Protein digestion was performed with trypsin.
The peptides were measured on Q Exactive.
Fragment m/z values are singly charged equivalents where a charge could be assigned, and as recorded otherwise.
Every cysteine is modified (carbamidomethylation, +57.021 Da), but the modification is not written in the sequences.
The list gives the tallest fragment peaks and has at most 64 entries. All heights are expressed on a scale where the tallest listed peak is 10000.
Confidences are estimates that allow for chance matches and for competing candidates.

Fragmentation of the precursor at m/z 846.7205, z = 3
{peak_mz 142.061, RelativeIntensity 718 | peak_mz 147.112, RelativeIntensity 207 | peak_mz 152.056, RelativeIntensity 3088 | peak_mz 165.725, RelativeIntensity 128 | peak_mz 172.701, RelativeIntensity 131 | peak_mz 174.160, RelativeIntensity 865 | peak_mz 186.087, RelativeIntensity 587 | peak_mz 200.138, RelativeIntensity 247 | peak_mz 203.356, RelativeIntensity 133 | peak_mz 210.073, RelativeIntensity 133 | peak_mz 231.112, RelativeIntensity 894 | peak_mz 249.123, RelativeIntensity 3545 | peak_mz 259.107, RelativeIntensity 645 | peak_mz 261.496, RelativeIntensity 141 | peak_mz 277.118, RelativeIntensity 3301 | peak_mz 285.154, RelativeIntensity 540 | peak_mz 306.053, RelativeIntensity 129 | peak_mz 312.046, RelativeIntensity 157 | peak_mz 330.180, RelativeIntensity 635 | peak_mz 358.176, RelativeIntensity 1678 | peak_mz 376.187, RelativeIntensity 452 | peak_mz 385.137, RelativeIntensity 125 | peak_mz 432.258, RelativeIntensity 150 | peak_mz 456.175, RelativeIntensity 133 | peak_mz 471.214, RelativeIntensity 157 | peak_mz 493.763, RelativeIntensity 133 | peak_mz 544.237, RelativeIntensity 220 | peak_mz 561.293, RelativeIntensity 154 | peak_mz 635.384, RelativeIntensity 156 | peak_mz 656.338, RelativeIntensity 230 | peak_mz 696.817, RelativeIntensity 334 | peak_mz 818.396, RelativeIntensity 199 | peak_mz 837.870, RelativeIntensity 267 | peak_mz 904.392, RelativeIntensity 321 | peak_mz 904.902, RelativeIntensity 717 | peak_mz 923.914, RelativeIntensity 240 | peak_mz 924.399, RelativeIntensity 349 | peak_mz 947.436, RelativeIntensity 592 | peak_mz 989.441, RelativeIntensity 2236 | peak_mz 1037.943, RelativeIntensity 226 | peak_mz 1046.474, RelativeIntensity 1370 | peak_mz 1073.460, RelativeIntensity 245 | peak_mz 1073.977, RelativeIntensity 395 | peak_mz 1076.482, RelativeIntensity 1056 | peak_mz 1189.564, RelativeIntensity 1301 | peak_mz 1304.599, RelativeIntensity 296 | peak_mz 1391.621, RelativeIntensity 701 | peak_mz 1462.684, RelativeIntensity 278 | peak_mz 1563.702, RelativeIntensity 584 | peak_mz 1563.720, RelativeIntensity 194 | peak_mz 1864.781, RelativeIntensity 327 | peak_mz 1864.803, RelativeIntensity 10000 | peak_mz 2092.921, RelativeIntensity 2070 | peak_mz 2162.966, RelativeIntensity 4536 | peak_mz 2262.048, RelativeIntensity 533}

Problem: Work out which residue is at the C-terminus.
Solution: It is lysine (K).

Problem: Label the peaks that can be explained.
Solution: 147.112 -> y1, 186.087 -> int. AN, 249.123 -> a2, 259.107 -> b2-H2O, 277.118 -> b2, 285.154 -> int. VAN, 358.176 -> b3-H2O, 376.187 -> b3, 432.258 -> y3, 544.237 -> b5-NH3, 561.293 -> y4, 656.338 -> b6-H2O, 818.396 -> y6, 837.870 -> y14-H2O^2, 904.392 -> y15^2, 923.914 -> y16-H2O^2, 924.399 -> y16-NH3^2, 947.436 -> y7, 989.441 -> y17^2, 1037.943 -> y18-NH3^2, 1046.474 -> y18^2, 1073.460 -> y19-NH3^2, 1076.482 -> b10, 1189.564 -> y9, 1304.599 -> y10, 1391.621 -> y11, 1462.684 -> b14, 1563.720 -> y13, 1864.803 -> y16, 2162.966 -> y19, 2262.048 -> y20

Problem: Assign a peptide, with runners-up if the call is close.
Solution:
1. EFVANLGDETASDIEEEQEREK (prob. 99%)

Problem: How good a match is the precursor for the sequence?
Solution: Since the calculated m/z is 846.7208, the error works out to -0.3 ppm.

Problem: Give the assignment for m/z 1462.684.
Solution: m/z 1462.684: b14, the first 14 residues (EFVANLGDETASDI), charge 1+.

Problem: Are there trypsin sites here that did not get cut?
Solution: Total missed: 1 (after R20).

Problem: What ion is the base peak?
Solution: The peak at m/z 1864.803 is the ion y16, which here means the last 16 residues (GDETASDIEEEQEREK), charge 1+.